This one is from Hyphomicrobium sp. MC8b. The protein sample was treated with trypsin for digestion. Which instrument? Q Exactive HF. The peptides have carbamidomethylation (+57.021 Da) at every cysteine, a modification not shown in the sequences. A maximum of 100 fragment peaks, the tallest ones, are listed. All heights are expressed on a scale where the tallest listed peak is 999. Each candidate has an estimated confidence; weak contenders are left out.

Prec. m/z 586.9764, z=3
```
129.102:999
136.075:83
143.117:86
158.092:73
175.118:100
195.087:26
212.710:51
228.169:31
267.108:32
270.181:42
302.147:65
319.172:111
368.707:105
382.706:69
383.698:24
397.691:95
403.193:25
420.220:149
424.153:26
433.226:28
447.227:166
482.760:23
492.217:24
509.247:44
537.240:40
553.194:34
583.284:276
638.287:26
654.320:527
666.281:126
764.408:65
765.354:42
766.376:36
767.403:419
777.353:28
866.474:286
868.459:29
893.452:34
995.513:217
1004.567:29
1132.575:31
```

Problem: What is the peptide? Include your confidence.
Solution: VKLDNGHEVIAYTSGR 95%

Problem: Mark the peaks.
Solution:
136.075  imm. Y
158.092  y1-NH3
175.118  y1
195.087  int(GH)
228.169  b2
267.108  int(HE)
302.147  y3-NH3
319.172  y3
382.706  b7++
403.193  y4-NH3
420.220  y4
447.227  b8++
583.284  y5
654.320  y6
764.408  b7
766.376  y14++
767.403  y7
866.474  y8
893.452  b8
995.513  y9
1132.575  y10

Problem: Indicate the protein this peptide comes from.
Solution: Translation initiation factor IF-1 (infA, A0A1I7NPZ7, Hyphomicrobium facile), residues 24 to 39 (not unique: other genes encoding it, 1).

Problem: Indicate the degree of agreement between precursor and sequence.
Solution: Theoretical m/z 586.9760; mass error +0.8 ppm.